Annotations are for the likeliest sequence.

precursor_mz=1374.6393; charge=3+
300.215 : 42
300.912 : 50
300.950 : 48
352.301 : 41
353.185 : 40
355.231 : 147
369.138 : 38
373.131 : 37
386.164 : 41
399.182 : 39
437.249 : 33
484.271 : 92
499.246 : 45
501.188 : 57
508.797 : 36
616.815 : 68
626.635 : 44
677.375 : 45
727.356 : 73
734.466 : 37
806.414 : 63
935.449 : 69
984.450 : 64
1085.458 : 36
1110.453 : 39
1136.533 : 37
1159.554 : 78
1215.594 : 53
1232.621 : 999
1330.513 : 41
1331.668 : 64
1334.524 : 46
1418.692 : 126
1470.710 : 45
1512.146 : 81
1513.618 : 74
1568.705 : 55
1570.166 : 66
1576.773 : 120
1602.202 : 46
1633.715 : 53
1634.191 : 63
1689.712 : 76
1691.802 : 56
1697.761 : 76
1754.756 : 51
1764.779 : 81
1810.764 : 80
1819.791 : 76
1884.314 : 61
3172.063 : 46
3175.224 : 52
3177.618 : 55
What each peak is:
| m/z | ion |
|---|---|
| 677.375 | y5 |
| 806.414 | y6 |
| 935.449 | y7 |
| 1232.621 | y10 |
| 616.815 | y10^2 |
| 1331.668 | y11 |
| 1418.692 | y12 |
| 1576.773 | y14 |
| 1691.802 | y15 |
| 1819.791 | y31^2 |
| 1884.314 | y32^2 |
| 355.231 | b3 |
| 484.271 | b4 |
| 727.356 | b6 |
| 984.450 | b8 |
| 1215.594 | y10-NH3 |
| 373.131 | internal EQD |
| 386.164 | internal QEQ |
| 499.246 | internal LQEQ |
| 501.188 | internal QEQD |
Rank 1: LLQEQDQELCEILCM[+15.9949]PHYDIDSASVPSLEELNQFR (90%)
PTMs: oxidation on M15; Molecular formula: C177H277N45O62S3; Theoretical neutral mass: 4120.9068 Da; Explained intensity: 58%; Protein match: Protein regulator of cytokinesis 1 (PRC1, O43663); Position in protein: 123-157; Taxon: Homo sapiens; Measured neutral mass: 4120.896 Da

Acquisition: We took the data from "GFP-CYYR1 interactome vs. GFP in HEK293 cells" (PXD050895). In terms of species, the sample is from Homo sapiens. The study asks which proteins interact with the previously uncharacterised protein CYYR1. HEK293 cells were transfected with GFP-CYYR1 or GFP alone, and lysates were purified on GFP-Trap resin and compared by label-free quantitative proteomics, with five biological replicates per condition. Proteins were cut into peptides with trypsin. Setup: Q Exactive HF-X, HCD.